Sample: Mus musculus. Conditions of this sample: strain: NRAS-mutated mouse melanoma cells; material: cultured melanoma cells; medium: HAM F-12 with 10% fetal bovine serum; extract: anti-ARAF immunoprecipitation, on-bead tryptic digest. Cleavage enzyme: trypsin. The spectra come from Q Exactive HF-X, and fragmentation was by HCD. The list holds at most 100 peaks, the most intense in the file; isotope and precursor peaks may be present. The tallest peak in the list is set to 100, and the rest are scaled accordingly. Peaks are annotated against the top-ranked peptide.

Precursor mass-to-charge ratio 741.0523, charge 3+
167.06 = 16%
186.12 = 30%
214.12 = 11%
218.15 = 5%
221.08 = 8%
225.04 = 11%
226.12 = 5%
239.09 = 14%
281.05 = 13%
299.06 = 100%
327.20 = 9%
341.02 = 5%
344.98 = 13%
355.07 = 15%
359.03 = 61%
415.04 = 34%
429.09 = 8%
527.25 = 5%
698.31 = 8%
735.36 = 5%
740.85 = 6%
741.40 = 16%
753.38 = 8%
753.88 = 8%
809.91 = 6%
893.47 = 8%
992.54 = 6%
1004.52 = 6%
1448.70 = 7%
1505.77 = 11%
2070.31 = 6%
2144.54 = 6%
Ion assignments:
218.15,y2
893.47,y8
992.54,y9
1448.70,y13
1505.77,y14
753.38,y14²⁺
809.91,y15²⁺
1004.52,y18²⁺
214.12,b2
327.20,b3
186.12,a2
735.36,precursor-NH3³⁺
753.88,y14²⁺+i
Leading candidate: NVIFEIGPTEEVGDFEVKAK
Confidence: fairly confident
Modified residues: none; Calculated monoisotopic mass: 2220.1314 Da; Precursor error: +1.6 ppm; Share of listed intensity explained: 26%; Backbone bonds with an ion: 8 of 19; Taxon: Mus musculus; Neutral mass: 2220.135 Da